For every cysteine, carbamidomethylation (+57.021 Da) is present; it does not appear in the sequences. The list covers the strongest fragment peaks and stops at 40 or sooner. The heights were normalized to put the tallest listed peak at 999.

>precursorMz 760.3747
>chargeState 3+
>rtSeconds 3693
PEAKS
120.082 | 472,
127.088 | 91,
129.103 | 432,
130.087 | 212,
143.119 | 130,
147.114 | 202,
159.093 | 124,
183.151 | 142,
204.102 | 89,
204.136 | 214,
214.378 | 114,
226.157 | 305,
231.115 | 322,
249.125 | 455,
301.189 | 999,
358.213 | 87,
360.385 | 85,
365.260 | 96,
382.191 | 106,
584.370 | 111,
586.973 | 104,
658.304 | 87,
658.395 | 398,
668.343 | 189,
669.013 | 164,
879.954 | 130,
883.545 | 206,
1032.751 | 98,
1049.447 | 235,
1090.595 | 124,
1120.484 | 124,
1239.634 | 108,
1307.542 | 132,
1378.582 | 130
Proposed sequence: EFPFHEFFEDAPKPLFPGK
Estimated confidence: 90%
Modified residues: none
Elemental formula: C113H151N23O28
Calculated mass: 2278.1099 Da
Error: -3.3 ppm
Share of listed intensity explained: 68%
Bonds covered: 8 of 18
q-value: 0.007
Neutral mass: 2278.102 Da
Peak identities: y1 147.114; y2 204.136; y3 301.189; y6 658.395; y8 883.545; y15(2+) 879.954; y17(3+) 668.343; b5 658.304; y1-H2O 129.103; y1-NH3 130.087; b10-H2O 1307.542; b11-H2O 1378.582; a2 249.125; internal PK 226.157; internal PLF 358.213; internal PFH 382.191; immonium F 120.082

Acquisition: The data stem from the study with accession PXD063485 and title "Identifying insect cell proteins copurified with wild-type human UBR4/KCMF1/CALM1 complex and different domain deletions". Organism of origin: Trichoplusia ni. Sample details: strain: High Five cells; material: purified recombinant human UBR4/KCMF1/CALM1 complex with copurified insect proteins; extract: HisTrap affinity and size-exclusion purification. The peptides result from digestion with trypsin. These are HCD spectra acquired on Orbitrap Exploris 480.